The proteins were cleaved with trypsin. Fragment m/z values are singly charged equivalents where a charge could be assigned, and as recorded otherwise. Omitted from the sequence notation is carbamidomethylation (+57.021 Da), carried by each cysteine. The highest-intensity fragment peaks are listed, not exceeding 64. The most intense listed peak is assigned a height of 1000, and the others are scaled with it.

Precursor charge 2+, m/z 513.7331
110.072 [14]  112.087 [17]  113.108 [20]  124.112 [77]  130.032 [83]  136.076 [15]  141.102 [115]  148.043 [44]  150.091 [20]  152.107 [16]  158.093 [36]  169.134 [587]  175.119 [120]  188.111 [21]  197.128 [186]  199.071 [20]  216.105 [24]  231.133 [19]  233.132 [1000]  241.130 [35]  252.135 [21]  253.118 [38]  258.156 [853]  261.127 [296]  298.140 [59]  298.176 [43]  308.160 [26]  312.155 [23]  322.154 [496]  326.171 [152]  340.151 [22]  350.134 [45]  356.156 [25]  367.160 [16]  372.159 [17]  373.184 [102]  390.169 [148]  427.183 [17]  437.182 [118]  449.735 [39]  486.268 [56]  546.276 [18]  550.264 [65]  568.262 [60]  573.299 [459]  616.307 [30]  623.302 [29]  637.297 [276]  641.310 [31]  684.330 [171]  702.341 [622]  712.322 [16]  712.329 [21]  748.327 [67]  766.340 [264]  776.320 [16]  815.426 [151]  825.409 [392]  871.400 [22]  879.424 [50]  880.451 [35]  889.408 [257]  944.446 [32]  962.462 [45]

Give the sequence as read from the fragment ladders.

The precursor ion (m/z 513.7331, charge 2+) has a neutral mass of 1025.452 Da.

Take water plus a proton (19.018) as the start and read the y series from the C-terminus:
y1 175.119: +156.101 = R
y2 322.154: +147.035 = M(+15.99)
y3 437.182: +115.028 = D
y4 550.264: +113.082 = L/I
y5 637.297: +87.033 = S
y6 766.340: +129.043 = E
y7 879.424: +113.084 = L/I
How far from the last y ion to MH+? 147.03 = M(+15.99)

Beginning at a proton (1.007), read the b ions from the N-terminus:
b2 261.127: +260.120 = a gap that could be L/I + M(+15.99), or P + Y
b3 390.169: +129.042 = E

matched_peptide = M[Oxidation]LESLDM[Oxidation]R; calculated_mass = 1025.452 Da. Caveat: nothing in these steps tells L from I.

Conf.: confident
Labelled peaks: y1 +R at 175.119, y2 +M[Oxidation] at 322.154, y3 +D at 437.182, y4 +L at 550.264, y5 +S at 637.297, y6 +E at 766.340, y7 +L at 879.424, b2 +M[Oxidation]L at 261.127, b3 +E at 390.169, y1-17 at 158.093, y2-64 at 258.156, y3-64 at 373.184, y4-64 at 486.268, y5-64 at 573.299, y6-64 at 702.341, y6-18 at 748.327, y7-64 at 815.426, b2-64 at 197.128, b3-64 at 326.171, b3-18 at 372.159, b6-64 at 641.310, a2 at 233.132, R-17 immonium at 112.087